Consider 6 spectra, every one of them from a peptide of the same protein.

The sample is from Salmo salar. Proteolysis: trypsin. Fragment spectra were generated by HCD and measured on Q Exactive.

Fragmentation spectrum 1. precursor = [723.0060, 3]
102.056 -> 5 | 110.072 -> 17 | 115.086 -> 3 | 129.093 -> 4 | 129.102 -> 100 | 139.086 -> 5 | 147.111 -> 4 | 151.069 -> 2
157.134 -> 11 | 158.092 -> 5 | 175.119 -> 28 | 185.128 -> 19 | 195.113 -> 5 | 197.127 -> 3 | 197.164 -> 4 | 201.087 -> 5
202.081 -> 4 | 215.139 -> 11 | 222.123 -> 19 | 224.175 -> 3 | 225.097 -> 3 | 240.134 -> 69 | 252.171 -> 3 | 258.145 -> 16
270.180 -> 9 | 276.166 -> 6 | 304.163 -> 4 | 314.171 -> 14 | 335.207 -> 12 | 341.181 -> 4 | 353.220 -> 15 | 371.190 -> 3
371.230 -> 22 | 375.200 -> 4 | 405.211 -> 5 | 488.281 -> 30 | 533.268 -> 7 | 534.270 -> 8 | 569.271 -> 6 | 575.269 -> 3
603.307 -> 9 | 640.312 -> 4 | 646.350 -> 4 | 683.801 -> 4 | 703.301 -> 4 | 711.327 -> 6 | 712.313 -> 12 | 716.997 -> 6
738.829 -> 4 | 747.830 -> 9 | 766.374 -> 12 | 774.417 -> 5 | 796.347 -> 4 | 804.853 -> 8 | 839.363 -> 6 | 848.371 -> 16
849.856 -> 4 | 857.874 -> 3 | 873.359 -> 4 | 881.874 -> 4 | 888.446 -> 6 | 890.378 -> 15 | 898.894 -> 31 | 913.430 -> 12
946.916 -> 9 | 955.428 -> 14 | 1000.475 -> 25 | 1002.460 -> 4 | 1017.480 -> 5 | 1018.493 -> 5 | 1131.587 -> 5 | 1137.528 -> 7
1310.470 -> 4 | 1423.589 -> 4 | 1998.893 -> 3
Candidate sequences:
* EKLTSNAGNDHSFYDLAER (high)
Explained peaks: 102.06 is a1; 110.07 is immonium H; 158.09 is y1-NH3; 175.12 is y1; 197.13 is internal LT-H2O; 201.09 is internal AE; 202.08 is internal SN; 215.14 is internal LT; 225.10 is internal HS; 240.13 is b2-H2O; 258.15 is b2; 304.16 is y2; 353.22 is b3-H2O; 371.23 is b3; 375.20 is y3; 488.28 is y4; 569.27 is y9(2+); 575.27 is b11-H2O(2+); 603.31 is y5; 683.80 is y11(2+); 703.30 is y12-H2O(2+); 712.31 is y12(2+); 717.00 is p-H2O(3+); 738.83 is y13-H2O(2+); 747.83 is y13(2+); 766.37 is y6; 796.35 is y14-NH3(2+); 804.85 is y14(2+); 839.36 is y15-H2O(2+); 848.37 is y15(2+); 890.38 is y16-NH3(2+); 898.89 is y16(2+); 913.43 is y7; 946.92 is y17-NH3(2+); 955.43 is y17(2+); 1000.48 is y8; 1137.53 is y9
Probable co-eluting peptide: IAELENQLQETR, 2+, precursor 722.38. Ions: 185.13 is b2; 276.17 is y2; 314.17 is b3; 405.21 is y3; 533.27 is y4; 646.35 is y5; 888.45 is y7

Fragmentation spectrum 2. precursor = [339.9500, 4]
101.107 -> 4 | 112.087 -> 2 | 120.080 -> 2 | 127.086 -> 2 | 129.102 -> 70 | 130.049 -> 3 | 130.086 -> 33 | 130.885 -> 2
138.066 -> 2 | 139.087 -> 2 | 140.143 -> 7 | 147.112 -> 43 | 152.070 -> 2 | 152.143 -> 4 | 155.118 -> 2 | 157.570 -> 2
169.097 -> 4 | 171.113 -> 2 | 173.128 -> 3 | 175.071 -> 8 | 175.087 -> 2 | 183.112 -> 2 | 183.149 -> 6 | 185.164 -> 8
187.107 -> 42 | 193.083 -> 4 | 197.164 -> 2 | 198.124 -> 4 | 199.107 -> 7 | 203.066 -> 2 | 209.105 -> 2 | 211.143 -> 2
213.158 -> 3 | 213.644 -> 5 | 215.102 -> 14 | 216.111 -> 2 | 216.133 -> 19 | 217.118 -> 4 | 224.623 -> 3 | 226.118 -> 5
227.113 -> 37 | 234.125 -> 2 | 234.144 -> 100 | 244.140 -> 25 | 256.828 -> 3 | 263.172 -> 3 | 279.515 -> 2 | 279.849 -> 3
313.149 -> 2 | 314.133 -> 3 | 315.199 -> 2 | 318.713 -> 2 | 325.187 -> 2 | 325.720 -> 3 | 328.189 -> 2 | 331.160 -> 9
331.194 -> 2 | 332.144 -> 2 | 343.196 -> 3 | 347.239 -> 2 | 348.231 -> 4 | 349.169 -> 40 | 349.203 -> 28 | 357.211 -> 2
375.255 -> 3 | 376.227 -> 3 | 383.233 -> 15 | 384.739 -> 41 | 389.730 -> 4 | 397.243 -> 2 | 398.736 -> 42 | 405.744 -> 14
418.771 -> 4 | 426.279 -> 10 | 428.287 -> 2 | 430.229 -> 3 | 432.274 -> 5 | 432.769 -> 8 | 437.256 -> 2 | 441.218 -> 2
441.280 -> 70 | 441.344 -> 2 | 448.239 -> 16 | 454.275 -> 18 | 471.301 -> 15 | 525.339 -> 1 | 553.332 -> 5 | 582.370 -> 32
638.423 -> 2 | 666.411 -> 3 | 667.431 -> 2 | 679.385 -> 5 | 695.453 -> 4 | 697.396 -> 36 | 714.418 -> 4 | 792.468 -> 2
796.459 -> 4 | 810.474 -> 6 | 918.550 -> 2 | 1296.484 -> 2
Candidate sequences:
* SRPLKDVLVDSK (high)
Explained peaks: 101.11 is immonium K; 112.09 is immonium R-NH3; 129.10 is y1-H2O; 130.09 is y1-NH3; 147.11 is y1; 175.07 is internal DS-CO; 175.09 is y3(2+); 183.15 is internal PL-CO; 185.16 is internal VL-CO; 187.11 is internal DV-CO; 203.07 is internal DS; 211.14 is internal PL; 213.16 is internal VL; 215.10 is internal DV; 216.11 is y4-NH3(2+); 216.13 is y2-H2O; 217.12 is y2-NH3; 224.62 is y4(2+); 227.11 is b2-NH3; 234.14 is y2; 244.14 is b2; 331.16 is y3-H2O; 332.14 is y3-NH3; 343.20 is internal KDV; 349.17 is y3; 349.20 is b6(2+); 357.21 is internal LKD; 389.73 is b7-H2O(2+); 398.74 is b7(2+); 426.28 is a4; 430.23 is y4-H2O; 448.24 is y4; 454.28 is b4; 553.33 is internal PLKDV; 582.37 is b5; 666.41 is internal PLKDVL; 679.39 is b6-H2O; 697.40 is b6; 796.46 is b7

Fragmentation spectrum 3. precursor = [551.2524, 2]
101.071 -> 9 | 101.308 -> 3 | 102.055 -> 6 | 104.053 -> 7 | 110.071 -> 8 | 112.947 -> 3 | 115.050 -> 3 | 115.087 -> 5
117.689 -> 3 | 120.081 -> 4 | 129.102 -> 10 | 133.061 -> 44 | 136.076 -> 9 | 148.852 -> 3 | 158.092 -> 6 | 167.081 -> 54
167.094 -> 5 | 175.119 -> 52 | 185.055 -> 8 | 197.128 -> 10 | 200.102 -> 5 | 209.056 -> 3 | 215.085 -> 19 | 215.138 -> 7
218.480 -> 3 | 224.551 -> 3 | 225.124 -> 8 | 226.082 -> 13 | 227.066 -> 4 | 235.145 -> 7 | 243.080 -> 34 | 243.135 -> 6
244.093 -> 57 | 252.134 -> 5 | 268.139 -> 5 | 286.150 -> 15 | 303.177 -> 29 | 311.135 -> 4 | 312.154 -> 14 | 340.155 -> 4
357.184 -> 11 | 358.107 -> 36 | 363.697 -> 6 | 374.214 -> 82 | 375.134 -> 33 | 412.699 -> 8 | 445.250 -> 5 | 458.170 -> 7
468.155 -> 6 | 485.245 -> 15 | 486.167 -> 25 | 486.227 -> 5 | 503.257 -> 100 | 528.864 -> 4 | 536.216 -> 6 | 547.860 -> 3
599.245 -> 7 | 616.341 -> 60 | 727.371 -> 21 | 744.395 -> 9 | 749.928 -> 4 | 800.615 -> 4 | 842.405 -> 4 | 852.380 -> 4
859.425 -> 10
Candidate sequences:
* (pyro)-QMDQLEAQR (high)
Explained peaks: 101.07 is immonium Q; 102.06 is immonium E; 104.05 is immonium M; 158.09 is y1-NH3; 175.12 is y1; 200.10 is internal AQ; 215.09 is a2; 215.14 is internal LE-CO; 225.12 is internal LE-H2O; 243.08 is b2; 243.14 is internal LE; 244.09 is internal DQ; 252.13 is y4(2+); 286.15 is y2-NH3; 303.18 is y2; 357.18 is y3-NH3; 358.11 is b3; 363.70 is y6-H2O(2+); 374.21 is y3; 375.13 is internal MDQ; 458.17 is a4; 468.16 is b4-H2O; 485.25 is y4-H2O; 486.17 is b4; 486.23 is y4-NH3; 503.26 is y4; 599.25 is b5; 616.34 is y5; 727.37 is y6-NH3; 744.40 is y6; 842.41 is y7-NH3; 859.43 is y7

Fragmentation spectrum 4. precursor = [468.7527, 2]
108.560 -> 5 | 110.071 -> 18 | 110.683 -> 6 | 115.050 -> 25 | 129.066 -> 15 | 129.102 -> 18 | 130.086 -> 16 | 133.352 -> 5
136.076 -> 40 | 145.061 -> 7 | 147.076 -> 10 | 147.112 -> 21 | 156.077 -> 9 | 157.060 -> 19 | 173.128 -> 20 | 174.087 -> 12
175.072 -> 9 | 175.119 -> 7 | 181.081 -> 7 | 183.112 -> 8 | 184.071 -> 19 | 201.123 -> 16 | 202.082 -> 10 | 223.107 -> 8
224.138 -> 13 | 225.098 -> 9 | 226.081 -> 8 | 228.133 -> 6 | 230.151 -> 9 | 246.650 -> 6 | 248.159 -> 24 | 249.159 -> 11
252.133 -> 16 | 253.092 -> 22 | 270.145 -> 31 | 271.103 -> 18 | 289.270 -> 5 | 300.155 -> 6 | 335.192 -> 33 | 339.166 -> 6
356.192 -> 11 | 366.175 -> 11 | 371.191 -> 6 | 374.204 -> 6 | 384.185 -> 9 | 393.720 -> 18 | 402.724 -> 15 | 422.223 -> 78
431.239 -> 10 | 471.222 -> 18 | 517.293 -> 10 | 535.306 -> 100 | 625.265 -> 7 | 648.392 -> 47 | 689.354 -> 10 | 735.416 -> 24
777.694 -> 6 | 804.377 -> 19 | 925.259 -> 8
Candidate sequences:
* GGSSLLSSTK (high)
Explained peaks: 115.05 is b2; 129.10 is y1-H2O; 130.09 is y1-NH3; 145.06 is internal GS; 147.08 is internal SS-CO; 147.11 is y1; 157.06 is internal SS-H2O; 173.13 is internal SL-CO; 174.09 is a3; 175.07 is internal SS; 183.11 is internal SL-H2O; 184.07 is b3-H2O; 201.12 is internal SL; 202.08 is b3; 230.15 is y2-H2O; 248.16 is y2; 271.10 is b4-H2O; 335.19 is y3; 384.19 is b5-H2O; 402.72 is y8-H2O(2+); 422.22 is y4; 431.24 is y9-H2O(2+); 517.29 is y5-H2O; 535.31 is y5; 648.39 is y6; 735.42 is y7

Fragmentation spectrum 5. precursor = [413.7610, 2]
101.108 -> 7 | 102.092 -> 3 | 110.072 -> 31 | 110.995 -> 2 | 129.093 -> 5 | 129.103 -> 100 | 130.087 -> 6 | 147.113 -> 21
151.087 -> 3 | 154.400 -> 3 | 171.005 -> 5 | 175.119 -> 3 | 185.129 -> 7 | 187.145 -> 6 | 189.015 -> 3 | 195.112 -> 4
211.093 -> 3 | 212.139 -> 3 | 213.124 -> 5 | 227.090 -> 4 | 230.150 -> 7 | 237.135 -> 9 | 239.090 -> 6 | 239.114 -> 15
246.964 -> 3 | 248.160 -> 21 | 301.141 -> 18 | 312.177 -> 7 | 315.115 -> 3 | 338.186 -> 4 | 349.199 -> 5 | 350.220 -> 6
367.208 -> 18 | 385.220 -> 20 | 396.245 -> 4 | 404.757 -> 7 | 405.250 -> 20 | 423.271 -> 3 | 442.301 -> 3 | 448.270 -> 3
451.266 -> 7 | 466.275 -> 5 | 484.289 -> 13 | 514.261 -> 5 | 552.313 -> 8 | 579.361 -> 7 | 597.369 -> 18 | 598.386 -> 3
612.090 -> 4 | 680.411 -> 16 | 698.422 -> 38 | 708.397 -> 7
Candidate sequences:
* KTIVHTK (high)
Explained peaks: 101.11 is a1; 110.07 is immonium H; 129.10 is y1-H2O; 130.09 is y1-NH3; 147.11 is y1; 212.14 is b2-H2O; 213.12 is b2-NH3; 230.15 is b2; 237.14 is internal VH; 239.11 is internal HT; 248.16 is y2; 350.22 is internal IVH; 367.21 is y3-H2O; 385.22 is y3; 404.76 is p-H2O(2+); 405.25 is p-NH3(2+); 442.30 is b4; 451.27 is internal TIVH; 466.28 is y4-H2O; 484.29 is y4; 579.36 is b5; 597.37 is y5; 680.41 is b6; 698.42 is y6

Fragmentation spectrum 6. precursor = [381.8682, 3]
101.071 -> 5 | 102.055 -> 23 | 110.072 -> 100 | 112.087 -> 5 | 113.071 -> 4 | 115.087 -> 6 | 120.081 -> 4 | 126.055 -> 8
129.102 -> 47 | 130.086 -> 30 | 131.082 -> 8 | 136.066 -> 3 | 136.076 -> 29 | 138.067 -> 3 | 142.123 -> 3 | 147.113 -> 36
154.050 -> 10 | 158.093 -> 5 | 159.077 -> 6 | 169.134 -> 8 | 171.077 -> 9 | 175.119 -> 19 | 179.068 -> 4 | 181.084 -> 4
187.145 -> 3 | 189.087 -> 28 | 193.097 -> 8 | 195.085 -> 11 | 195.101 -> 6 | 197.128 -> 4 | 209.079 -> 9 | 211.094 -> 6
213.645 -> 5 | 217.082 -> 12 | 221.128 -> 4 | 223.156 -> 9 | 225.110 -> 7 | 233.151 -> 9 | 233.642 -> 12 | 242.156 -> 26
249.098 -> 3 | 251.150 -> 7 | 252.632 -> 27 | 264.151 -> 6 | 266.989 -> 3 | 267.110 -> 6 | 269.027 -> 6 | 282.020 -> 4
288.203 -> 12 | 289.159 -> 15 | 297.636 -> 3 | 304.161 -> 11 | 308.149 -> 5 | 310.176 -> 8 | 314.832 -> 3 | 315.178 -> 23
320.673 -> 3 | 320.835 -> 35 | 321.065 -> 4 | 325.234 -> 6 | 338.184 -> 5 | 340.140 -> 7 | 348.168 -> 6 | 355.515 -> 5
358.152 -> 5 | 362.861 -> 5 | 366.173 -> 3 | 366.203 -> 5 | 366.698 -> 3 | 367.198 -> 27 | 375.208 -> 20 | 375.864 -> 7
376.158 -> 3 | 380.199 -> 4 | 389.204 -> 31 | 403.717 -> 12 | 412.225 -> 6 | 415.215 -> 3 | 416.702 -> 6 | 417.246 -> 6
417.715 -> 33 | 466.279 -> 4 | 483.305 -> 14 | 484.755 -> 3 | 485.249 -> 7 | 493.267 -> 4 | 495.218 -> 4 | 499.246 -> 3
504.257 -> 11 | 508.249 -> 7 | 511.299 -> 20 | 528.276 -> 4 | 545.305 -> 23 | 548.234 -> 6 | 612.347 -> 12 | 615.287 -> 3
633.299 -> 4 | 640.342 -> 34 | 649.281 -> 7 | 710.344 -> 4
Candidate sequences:
* GTRPVEHGYK (high)
Explained peaks: 102.06 is immonium E; 110.07 is immonium H; 112.09 is immonium R-NH3; 129.10 is y1-H2O; 130.09 is y1-NH3; 131.08 is a2; 136.08 is immonium Y; 147.11 is y1; 158.09 is b3(2+); 159.08 is b2; 169.13 is internal PV-CO; 197.13 is internal PV; 249.10 is internal EH-H2O; 252.63 is y4(2+); 267.11 is internal EH; 308.15 is y5-H2O(2+); 310.18 is y2; 315.18 is b3; 320.67 is b6(2+); 358.15 is internal HGY; 362.86 is y9(3+); 367.20 is y3; 375.86 is p-H2O(3+); 380.20 is b7-H2O(2+); 389.20 is b7(2+); 415.22 is y7(2+); 417.72 is b8(2+); 483.31 is a5; 484.76 is y8-NH3(2+); 493.27 is y8(2+); 499.25 is b9(2+); 504.26 is y4; 511.30 is b5; 612.35 is a6; 615.29 is y5-H2O; 633.30 is y5; 640.34 is b6

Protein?
Fibrinogen alpha chain (LOC106578169, A0A1S3N9Y0).

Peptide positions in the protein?
GTRPVEHGYK (30-39), EKLTSNAGNDHSFYDLAER (112-130), QMDQLEAQR (200-208), SRPLKDVLVDSK (223-234), KTIVHTK (372-378), GGSSLLSSTK (436-445).

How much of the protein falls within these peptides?
Coverage by residue: 67 of 503 (13%).